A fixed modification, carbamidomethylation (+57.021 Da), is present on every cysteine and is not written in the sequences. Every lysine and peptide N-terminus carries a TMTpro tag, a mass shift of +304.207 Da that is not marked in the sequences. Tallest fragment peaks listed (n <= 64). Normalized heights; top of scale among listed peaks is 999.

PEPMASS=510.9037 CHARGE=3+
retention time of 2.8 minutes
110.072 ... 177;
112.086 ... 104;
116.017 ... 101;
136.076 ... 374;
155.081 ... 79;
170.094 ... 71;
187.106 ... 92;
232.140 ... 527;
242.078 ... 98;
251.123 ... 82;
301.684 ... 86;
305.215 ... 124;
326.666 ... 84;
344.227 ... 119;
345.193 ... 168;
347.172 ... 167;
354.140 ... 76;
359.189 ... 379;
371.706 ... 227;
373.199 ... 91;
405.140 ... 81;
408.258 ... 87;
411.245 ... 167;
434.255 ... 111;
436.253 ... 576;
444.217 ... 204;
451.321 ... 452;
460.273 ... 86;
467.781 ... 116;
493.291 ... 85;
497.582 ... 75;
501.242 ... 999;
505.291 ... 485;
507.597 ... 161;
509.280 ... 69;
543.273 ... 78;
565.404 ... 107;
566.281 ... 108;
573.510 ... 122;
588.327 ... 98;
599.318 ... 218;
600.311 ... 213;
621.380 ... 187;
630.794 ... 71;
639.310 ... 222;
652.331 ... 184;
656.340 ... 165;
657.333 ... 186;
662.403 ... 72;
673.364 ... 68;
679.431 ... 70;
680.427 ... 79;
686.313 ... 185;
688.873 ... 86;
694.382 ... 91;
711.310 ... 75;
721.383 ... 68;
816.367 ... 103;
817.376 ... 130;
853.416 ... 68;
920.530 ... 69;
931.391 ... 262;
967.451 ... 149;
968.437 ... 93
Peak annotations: 232.140 is y2 | 347.172 is y3 | 444.217 is y4 | 501.242 is y5 | 251.123 is y5²⁺ | 600.311 is y6 | 436.253 is b1 | 599.318 is b2 | 656.340 is b3 | 816.367 is b4 | 931.391 is b5 | 408.258 is a1 | 112.086 is imm(R-NH3) | 136.076 is imm(Y) | 305.215 is tag ion
Top hit: MYGCDVGPDGR
Match confidence: 0.99
Calculated mass: 1529.6927 Da; Precursor mass error: -2.3 ppm; Protein: HLA class I histocompatibility antigen, B alpha chain (HLA-B, P01889); Position in protein: 122-132; Organism: Homo sapiens; Precursor neutral mass: 1529.689 Da

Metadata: Sample species: Homo sapiens. Sample details: run type: fraction series; material: spinal cord tissue; extract: high-pH reversed-phase peptide fraction; fraction: 54. enzyme=trypsin. Spectra were recorded on Orbitrap Astral using HCD fragmentation.